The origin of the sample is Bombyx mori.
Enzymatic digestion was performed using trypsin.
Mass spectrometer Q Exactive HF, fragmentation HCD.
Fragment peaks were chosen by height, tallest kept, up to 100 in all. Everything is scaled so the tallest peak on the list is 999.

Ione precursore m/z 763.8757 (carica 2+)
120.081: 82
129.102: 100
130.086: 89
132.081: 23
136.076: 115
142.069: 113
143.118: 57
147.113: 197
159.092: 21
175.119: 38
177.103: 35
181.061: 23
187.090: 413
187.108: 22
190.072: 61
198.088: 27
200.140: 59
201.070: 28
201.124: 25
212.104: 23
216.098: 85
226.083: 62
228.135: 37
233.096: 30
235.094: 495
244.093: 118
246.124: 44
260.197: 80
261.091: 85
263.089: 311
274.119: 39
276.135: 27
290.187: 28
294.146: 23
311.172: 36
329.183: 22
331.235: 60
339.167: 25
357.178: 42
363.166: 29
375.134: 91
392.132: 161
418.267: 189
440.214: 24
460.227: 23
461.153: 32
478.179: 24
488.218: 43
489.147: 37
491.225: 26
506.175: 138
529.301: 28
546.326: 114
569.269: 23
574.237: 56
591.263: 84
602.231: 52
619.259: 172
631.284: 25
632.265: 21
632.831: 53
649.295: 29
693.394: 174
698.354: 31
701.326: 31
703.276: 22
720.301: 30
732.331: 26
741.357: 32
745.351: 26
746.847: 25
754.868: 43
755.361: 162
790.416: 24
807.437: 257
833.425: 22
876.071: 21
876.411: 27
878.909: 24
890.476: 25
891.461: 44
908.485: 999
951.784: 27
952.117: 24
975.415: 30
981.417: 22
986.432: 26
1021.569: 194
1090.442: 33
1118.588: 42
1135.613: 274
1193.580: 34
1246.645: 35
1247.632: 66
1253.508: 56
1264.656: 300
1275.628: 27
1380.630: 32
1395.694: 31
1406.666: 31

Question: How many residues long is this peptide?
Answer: It contains 13 residues.

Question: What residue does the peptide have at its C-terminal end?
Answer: Lysine [K].

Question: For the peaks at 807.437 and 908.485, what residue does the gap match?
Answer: The peaks are 101.048 apart, matching threonine (T) with residue mass 101.048.

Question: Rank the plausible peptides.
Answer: MMENITNFQSAIK - 99%

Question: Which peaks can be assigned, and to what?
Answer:
- 908.485: y8+
- 235.094: a2+
- 263.089: b2+
- 1264.656: y11+
- 1135.613: y10+
- 807.437: y7+
- 147.113: y1+
- 1021.569: y9+
- 418.267: y4+
- 693.394: y6+
- 619.259: b5+
- 755.361: parent-NH3++
- 392.132: b3+
- 506.175: b4+
- 244.093: internal EN
- 546.326: y5+
- 129.102: y1-H2O+
- 375.134: internal MEN
- 130.086: y1-NH3+
- 216.098: internal TN
- 261.091: internal ME
- 591.263: a5+
- 120.081: imm F
- 260.197: y2+
- 1247.632: y11-NH3+
- 226.083: internal EN-H2O
- 331.235: y3+
- 200.140: internal NI-CO
- 632.831: y11++
- 602.231: b5-NH3+
- 891.461: y8-NH3+
- 754.868: parent-H2O++
- 488.218: internal MENI
- 357.178: internal ENI
- 1118.588: y10-NH3+
- 489.147: b4-NH3+
- 228.135: internal NI
- 311.172: internal NIT-H2O
- 1246.645: y11-H2O+
- 1380.630: b12+
- 1395.694: y12+
- 698.354: y12++
- 233.096: internal ME-CO
- 720.301: b6+
- 363.166: internal TNF
- 529.301: y5-NH3+
- 276.135: internal FQ
- 198.088: internal TN-H2O
- 491.225: internal TNFQ
- 339.167: internal ENI-H2O
- 890.476: y8-H2O+
- 790.416: y7-NH3+
- 478.179: a4+
- 703.276: b6-NH3+
- 981.417: b8+
- 329.183: internal NIT

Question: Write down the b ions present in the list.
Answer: b2, b3, b4, b5, b6, b8 and b12.

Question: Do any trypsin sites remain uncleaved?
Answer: No, none.